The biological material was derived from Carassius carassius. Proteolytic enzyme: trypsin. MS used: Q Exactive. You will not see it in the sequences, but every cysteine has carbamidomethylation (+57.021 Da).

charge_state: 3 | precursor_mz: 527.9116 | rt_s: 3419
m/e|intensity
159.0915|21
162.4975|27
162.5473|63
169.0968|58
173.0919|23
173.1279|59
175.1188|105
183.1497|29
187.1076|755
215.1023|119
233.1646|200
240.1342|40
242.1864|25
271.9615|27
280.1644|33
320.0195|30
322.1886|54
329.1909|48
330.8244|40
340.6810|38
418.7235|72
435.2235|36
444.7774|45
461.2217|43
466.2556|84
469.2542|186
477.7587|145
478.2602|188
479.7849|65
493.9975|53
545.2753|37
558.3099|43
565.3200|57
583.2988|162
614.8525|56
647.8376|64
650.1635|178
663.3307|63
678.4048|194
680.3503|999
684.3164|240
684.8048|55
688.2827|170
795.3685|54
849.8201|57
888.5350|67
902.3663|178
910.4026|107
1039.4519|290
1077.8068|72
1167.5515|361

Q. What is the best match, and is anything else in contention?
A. DVAEKEDDPNFFR
Posterior probability: 99%

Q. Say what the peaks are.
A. [(175.1188, "y1+"), (322.1886, "y2+"), (469.2542, "y3+"), (583.2988, "y4+"), (680.3503, "y5+"), (340.6810, "y5++"), (795.3685, "y6+"), (910.4026, "y7+"), (1039.4519, "y8+"), (1167.5515, "y9+"), (684.3164, "y11++"), (215.1023, "b2+"), (902.3663, "b8+"), (663.3307, "y5-NH3+"), (187.1076, "a2+")]

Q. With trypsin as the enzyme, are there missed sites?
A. The chain stayed uncut after K5, which makes 1.

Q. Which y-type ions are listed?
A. y1, y2, y3, y4, y5, y6, y7, y8, y9 and y11.

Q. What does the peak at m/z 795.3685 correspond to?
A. m/z 795.3685 corresponds to y6+, i.e. the last 6 residues (DPNFFR), charge 1+.

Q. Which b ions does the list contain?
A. b2 and b8.